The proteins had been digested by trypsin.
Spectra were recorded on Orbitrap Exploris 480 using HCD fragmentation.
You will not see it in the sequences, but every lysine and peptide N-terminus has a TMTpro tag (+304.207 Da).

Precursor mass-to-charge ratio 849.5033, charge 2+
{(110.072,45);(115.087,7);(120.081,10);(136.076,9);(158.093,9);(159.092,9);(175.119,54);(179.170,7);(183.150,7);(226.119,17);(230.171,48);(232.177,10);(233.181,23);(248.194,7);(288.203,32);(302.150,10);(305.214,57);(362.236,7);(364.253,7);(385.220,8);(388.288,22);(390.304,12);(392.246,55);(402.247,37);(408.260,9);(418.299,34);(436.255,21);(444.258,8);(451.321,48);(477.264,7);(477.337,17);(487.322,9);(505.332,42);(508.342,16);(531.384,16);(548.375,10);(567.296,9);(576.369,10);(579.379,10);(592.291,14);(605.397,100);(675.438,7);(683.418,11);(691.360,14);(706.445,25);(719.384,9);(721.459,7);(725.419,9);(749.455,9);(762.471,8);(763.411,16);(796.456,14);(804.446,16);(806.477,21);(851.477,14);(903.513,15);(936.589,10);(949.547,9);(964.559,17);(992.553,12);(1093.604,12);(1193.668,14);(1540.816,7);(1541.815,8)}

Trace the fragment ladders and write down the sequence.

In neutral form, the 2+ precursor at m/z 849.5033 has a mass of 1696.992 Da.

With water plus a proton (19.018) as the starting point, the y ladder from the C-terminus reads:
y1 451.321: +432.303 = K(+304.21)
y2 508.342: +57.021 = G
y3 605.397: +97.055 = P
y4 706.445: +101.048 = T
y6 949.547: +243.102 = tentatively D + Q, or E + N, or G + W, order unknown
y8 1193.668: +244.121 = tentatively F + P, or L/I + M, order unknown
Subtract the last y ion from the whole peptide (MH+): 504.33 = tentatively L/I + S, or T + V, after taking off the terminal +304.21, order unknown

b ladder from the N-terminus, baseline proton = 1.007:
b1 392.246: +391.239 = S with the terminal +304.21
b2 505.332: +113.086 = L/I
b4 749.455: +244.123 = tentatively F + P, or L/I + M, order unknown
b5 806.477: +57.022 = G
b6 992.553: +186.076 = W
b7 1093.604: +101.051 = T
Remainder from the last b ion to MH+ minus water: 586.38 = an unread stretch

So far the sequence reads SL[244.123]GWTPGK, with masses in place of the unread parts. Each L may be isoleucine.

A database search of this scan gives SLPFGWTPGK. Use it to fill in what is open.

244.123: PF, 244.121 by calculation
Its calculated mass is 1696.980 Da, and the precursor gives 1696.992.

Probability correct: 0.99
Fragment matches:
y1	451.32
y2	508.34
y3	605.40
y4	706.45
y6	949.55
y8	1193.67
b1	392.25
b2	505.33
b4	749.46
b5	806.48
b6	992.55
b7	1093.60
b2-H2O	487.32
a1	364.25
a2	477.34
a4	721.46
a6	964.56
internal PFG	302.15
immonium F	120.08
immonium W	159.09
cleaved tag	305.21